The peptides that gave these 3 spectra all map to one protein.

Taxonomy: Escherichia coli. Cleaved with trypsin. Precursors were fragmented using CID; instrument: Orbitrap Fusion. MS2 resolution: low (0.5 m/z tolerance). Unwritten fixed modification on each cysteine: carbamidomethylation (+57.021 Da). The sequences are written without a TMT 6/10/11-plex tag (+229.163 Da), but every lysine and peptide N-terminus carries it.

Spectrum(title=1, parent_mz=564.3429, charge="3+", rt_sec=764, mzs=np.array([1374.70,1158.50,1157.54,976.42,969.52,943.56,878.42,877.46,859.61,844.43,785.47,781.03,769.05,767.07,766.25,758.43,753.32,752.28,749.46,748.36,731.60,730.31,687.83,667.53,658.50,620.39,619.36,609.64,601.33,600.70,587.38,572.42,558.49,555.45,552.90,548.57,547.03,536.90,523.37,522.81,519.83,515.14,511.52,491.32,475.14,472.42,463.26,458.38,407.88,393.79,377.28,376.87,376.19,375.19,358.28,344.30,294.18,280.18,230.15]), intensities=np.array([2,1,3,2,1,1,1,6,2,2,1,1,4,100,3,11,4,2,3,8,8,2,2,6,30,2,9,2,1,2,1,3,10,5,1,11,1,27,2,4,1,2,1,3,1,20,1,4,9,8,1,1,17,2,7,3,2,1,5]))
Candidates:
1) KQVEEAGDK - very high
Fragment ions:
376.19 → y1
407.88 → b3^2
472.42 → b4^2
491.32 → y2
536.90 → b5^2
558.49 → precursor-18^3
572.42 → b6^2
619.36 → y4
620.39 → y4+i
658.50 → b8^2
730.31 → y5-18
748.36 → y5
749.46 → y5+i
877.46 → y6
878.42 → y6+i
943.56 → b4
976.42 → y7

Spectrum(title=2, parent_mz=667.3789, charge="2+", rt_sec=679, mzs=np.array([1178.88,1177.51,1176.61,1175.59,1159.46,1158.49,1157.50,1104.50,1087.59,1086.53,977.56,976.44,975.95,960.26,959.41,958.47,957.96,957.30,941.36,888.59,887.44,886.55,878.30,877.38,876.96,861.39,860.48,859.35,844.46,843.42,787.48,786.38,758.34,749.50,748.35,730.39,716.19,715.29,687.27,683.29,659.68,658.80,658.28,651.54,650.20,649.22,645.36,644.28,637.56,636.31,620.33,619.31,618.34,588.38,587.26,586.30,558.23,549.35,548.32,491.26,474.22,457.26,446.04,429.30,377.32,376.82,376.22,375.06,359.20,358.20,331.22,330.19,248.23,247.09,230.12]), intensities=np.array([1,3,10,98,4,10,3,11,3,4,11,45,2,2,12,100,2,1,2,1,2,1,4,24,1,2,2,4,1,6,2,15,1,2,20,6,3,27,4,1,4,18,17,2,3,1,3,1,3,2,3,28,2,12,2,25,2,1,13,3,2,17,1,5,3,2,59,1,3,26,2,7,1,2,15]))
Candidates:
1) QVEEAGDK - very high
Fragment ions:
330.19 → a1
358.20 → b1
376.22 → y1
429.30 → a2
457.26 → b2
491.26 → y2
548.32 → y3
549.35 → y3+i
558.23 → a3
586.30 → b3
587.26 → b3+i
619.31 → y4
620.33 → y4+i
658.28 → precursor-18^2
687.27 → a4
715.29 → b4
716.19 → b4+i
730.39 → y5-18
748.35 → y5
749.50 → y5+i
786.38 → b5
787.48 → b5+i
843.42 → b6
844.46 → b6+i
859.35 → y6-18
877.38 → y6
878.30 → y6+i
958.47 → b7
976.44 → y7
977.56 → y7+i

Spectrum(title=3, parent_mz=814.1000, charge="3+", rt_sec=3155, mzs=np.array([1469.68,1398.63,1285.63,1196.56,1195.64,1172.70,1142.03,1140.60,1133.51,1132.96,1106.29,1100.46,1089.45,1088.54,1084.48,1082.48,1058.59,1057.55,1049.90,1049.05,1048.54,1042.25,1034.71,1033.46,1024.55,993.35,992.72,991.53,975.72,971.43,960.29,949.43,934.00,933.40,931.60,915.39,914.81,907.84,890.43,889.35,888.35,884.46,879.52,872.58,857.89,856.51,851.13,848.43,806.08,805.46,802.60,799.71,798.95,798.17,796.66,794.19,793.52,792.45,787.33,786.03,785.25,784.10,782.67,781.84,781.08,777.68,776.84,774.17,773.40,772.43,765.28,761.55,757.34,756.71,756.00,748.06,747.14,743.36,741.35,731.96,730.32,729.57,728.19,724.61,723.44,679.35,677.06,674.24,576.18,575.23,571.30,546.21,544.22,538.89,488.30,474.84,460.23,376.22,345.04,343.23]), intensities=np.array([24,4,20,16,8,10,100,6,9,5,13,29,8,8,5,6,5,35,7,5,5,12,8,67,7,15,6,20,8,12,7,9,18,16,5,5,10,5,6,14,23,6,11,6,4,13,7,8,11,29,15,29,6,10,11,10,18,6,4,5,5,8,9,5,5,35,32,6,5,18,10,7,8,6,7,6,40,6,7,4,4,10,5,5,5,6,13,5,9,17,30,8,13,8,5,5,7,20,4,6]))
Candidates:
1) DDDVVDAEFEEVKDK - very high
Fragment ions:
345.04 → b1
376.22 → y1
460.23 → b2
575.23 → b3
674.24 → b4
677.06 → y7^2
741.35 → y8^2
747.14 → b11^2
776.84 → y9^2
848.43 → y3
888.35 → b6
889.35 → b6+i
934.00 → y12^2
991.53 → y13^2
1033.46 → b14^2
1048.54 → y14^2
1088.54 → b8

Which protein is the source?
Chaperone protein DnaK (dnaK, P0A6Z0).

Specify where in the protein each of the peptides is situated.
KQVEEAGDK (548-556), QVEEAGDK (549-556), DDDVVDAEFEEVKDK (623-637).

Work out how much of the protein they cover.
Coverage: 24 of 638 residues, 4%.